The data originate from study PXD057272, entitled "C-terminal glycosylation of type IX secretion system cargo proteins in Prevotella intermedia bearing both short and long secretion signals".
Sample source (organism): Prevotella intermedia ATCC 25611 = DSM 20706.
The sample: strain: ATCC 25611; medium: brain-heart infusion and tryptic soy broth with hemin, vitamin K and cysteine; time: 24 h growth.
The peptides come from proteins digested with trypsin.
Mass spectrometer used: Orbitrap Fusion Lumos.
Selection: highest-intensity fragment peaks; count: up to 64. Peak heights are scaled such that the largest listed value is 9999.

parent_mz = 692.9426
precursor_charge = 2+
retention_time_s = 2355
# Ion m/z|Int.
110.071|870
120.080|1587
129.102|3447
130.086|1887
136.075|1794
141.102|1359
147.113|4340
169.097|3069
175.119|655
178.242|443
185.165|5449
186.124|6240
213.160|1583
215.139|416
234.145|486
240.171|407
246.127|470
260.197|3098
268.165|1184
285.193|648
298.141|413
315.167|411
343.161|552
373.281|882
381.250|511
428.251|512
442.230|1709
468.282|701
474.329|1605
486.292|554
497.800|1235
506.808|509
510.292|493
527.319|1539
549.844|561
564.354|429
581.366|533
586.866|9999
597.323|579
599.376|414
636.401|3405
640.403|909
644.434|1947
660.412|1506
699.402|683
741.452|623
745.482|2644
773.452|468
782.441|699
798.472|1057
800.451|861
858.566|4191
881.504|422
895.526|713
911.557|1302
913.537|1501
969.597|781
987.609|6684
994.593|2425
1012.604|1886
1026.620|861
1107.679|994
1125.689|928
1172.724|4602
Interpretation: IVK[Carbamidomethyl]ELTGLTLIK
Est. probability: 0.45
Not ruled out: IVK[Carbamidomethyl]ELTGLTLLK - 0.45
I/L variants: identical fragment masses.
Assigned peaks (first sequence):
y1-H2O+ 129.10
y1-NH3+ 130.09
y1+ 147.11
a2+ 185.17
b2+ 213.16
internal LT 215.14
y2+ 260.20
internal VK[Carbamidomethyl] 285.19
internal K[Carbamidomethyl]E 315.17
y3+ 373.28
b3-NH3+ 381.25
internal K[Carbamidomethyl]EL 428.25
y4+ 474.33
b9-H2O++ 497.80
b9++ 506.81
b4-NH3+ 510.29
b4+ 527.32
y10++ 586.87
y11++ 636.40
b5+ 640.40
y6+ 644.43
b6+ 741.45
y7+ 745.48
b7+ 798.47
y8+ 858.57
b8+ 911.56
y9-H2O+ 969.60
y9+ 987.61
b9-H2O+ 994.59
b9+ 1012.60
b10-H2O+ 1107.68
b10+ 1125.69
y10+ 1172.72